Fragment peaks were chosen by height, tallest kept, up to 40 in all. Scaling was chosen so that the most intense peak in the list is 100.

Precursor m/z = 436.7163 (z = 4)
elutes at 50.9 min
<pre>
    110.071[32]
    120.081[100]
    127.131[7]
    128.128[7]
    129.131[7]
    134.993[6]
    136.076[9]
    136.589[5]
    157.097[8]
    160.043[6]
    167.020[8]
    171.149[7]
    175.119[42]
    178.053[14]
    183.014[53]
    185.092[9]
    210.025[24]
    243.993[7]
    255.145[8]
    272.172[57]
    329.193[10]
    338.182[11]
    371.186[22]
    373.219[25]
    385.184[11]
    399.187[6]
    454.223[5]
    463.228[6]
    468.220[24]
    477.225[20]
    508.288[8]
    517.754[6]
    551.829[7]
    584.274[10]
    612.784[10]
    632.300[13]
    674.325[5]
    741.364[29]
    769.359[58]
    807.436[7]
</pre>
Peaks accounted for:
ion	m/z
y1	175.119
y2	272.172
y2^2+	136.589
y3	373.219
b5	632.300
b6	769.359
b6^2+	385.184
b8^2+	477.225
b10^2+	584.274
b11^2+	612.784
y2-NH3	255.145
y6-H2O	674.325
b8-H2O^2+	468.220
b9-H2O^2+	517.754
a6	741.364
internal PS-CO	157.097
internal PS	185.092
internal PSVD	399.187
imm. H	110.071
imm. F	120.081
Candidate peptides: {"ALRMC[Carbamidomethyl]HPSVDGFTPR": "99%"}
Modifications: carbamidomethylation on C5
Elemental formula: C74H118N24O21S2
Error: +0.9 ppm
Explained intensity: 67%
Bond coverage: 8 of 14
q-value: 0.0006
Protein: Carbamoyl-phosphate synthase [ammonia], mitochondrial (Cps1, Q8C196)
Neutral mass: 1742.836 Da
Order not shown by the fragments: A1-C5, P7-S8, V9-D10

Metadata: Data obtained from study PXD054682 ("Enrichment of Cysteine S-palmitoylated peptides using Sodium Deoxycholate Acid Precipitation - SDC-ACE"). Species listed for the study: Acyrthosiphon pisum and Mus musculus. Experimental condition: material: tissue membrane protein fraction (pooled TMT mix of six tissues); tmt channels: kidney, heart, brain, liver, brown adipose tissue, white adipose tissue (2 replicates each), tissue mixture; extract: SDC-ACE enriched de-palmitoylated peptides; method: TMTpro labelling, high pH RP fractionation, Orbitrap Exploris 480, HCD; fraction: high pH fraction 01. Digestion protease: trypsin. The data were collected using HCD fragmentation.